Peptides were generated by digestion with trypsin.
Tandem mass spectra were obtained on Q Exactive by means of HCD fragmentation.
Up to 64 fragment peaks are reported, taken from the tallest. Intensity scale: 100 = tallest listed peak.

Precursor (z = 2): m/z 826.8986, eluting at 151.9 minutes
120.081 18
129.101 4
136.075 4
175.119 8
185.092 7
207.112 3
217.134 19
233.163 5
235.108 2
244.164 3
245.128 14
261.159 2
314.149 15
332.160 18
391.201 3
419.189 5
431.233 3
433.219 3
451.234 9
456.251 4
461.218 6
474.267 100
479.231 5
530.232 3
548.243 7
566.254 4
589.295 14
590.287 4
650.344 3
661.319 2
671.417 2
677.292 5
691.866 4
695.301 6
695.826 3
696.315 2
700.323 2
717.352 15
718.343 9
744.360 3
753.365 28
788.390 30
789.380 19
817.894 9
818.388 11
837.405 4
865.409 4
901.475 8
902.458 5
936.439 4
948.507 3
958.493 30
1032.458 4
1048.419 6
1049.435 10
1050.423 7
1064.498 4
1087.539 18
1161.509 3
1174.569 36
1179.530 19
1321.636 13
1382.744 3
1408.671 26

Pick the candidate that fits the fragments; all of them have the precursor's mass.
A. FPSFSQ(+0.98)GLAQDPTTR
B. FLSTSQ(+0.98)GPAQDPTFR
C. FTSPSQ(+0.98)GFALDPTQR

Pick A, FPSFSQ(+0.98)GLAQDPTTR.

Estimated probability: 99%
Interpreted peaks:
120.081  F immonium
175.119  y(1)
185.092  internal PS
207.112  internal SF-CO
217.134  a(2)
235.108  internal SF
245.128  b(2)
314.149  b(3)-H2O
332.160  b(3)
419.189  internal PSFS
451.234  a(4)
456.251  y(4)-H2O
461.218  b(4)-H2O
474.267  y(4)
479.231  b(4)
566.254  b(5)
589.295  y(5)
661.319  y(12)++
677.292  b(6)-H2O
695.301  b(6)
695.826  y(13)-H2O++
700.323  y(6)-NH3
717.352  y(6)
744.360  y(14)-H2O++
753.365  y(14)++
788.390  y(7)
817.894  precursor-H2O++
818.388  precursor-NH3++
865.409  b(8)
901.475  y(8)
936.439  b(9)
958.493  y(9)
1064.498  b(10)
1087.539  y(10)
1161.509  b(11)-H2O
1174.569  y(11)
1179.530  b(11)
1321.636  y(12)
1408.671  y(13)